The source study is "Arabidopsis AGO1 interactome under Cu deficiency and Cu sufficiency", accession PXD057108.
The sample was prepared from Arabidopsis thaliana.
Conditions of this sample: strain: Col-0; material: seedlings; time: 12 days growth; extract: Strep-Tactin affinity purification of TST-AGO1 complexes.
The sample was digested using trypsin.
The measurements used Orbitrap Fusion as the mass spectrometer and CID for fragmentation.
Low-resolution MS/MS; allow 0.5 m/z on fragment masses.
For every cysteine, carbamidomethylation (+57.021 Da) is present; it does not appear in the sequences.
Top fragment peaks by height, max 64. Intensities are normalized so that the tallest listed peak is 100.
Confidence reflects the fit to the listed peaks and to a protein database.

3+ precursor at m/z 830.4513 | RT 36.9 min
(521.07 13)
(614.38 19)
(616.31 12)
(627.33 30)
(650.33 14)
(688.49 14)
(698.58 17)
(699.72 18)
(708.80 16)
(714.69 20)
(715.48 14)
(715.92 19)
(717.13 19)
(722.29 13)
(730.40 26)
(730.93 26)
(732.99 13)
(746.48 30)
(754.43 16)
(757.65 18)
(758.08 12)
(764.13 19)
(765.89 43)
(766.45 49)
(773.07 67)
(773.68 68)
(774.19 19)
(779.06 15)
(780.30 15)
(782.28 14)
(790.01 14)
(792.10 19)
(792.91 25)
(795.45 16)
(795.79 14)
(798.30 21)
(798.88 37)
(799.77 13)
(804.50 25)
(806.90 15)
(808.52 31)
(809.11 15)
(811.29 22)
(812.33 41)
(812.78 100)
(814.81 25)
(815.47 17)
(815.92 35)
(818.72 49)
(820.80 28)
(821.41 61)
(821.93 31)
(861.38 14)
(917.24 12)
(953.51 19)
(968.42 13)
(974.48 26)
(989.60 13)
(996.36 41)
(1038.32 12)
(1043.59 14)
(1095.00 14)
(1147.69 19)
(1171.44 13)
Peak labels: 1147.69 (y(10)+), 765.89 (y(14)++), 1038.32 (y(19)++), 815.47 (y(7)-H2O+), 730.40 (y(13)++ or y(20)+++)
Sequence: VTTIKSEAEAPSKSQVPFSNQLK
Confidence: fairly high, 90%
Mods: none | Molecular formula: C109H181N29O37 | Monoisotopic mass: 2488.3173 Da | Mass error: +5.9 ppm | Share of listed intensity explained: 8% | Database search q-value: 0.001 | Order not fixed by the main ion series: V1-I4, K5-E9, A10-K13, S14-K23